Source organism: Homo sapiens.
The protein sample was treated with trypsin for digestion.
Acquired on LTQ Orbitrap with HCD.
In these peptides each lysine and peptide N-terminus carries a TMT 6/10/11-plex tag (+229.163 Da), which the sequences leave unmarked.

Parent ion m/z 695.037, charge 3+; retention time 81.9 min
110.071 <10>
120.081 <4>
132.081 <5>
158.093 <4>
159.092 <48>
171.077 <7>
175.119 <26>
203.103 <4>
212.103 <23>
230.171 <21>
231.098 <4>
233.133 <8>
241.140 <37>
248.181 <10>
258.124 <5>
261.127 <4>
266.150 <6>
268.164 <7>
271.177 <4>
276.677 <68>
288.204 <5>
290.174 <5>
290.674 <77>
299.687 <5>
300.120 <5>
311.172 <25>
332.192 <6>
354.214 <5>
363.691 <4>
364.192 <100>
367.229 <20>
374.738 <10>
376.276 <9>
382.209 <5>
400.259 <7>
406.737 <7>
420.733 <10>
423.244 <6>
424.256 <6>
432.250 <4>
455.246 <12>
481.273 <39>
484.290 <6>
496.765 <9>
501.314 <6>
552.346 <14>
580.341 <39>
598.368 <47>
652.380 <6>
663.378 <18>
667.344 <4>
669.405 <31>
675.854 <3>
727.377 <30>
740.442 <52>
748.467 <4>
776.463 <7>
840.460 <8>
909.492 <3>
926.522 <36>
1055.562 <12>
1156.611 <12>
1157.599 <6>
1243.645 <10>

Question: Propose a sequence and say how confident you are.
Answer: HNVM(ox)ISTEWAAPNVLR, probability 99%

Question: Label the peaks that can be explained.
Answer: b4^2+ = 364.192, b3^2+ = 290.674, y7 = 740.442, Imm-W = 159.092, y5 = 598.368, b3 = 580.341, b2 = 481.273, b2^2+ = 241.140, y8 = 926.522, y6 = 669.405, b4 = 727.377, y1 = 175.119, int PNV = 311.172, int PN = 212.103, tag ion = 230.171, b1 = 367.229, b4-64 = 663.378, a3 = 552.346, y9 = 1055.562, y10 = 1156.611, b6-18^2+ = 455.246, y11 = 1243.645, b5^2+ = 420.733, Imm-H = 110.071, b5 = 840.460, int M(ox)I-28 = 233.133, b5-64 = 776.463, y4 = 501.314, y6-17 = 652.380, int PNVL = 424.256, y4-17 = 484.290, int WA = 258.124, int APNV = 382.209, y5^2+ = 299.687, y2 = 288.204, int M(ox)I = 261.127, int TE-28 = 203.103, y2-17 = 271.177, int TE = 231.098, y1-17 = 158.093

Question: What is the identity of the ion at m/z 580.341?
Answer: m/z: 580.341 | Ion: b3 | Description: the first 3 residues (HNV), charge 1+

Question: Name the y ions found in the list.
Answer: y1, y2, y4, y5, y6, y7, y8, y9, y10 and y11.

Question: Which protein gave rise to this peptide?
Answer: Methanethiol oxidase (SELENBP1, Q13228), residues 196 to 211.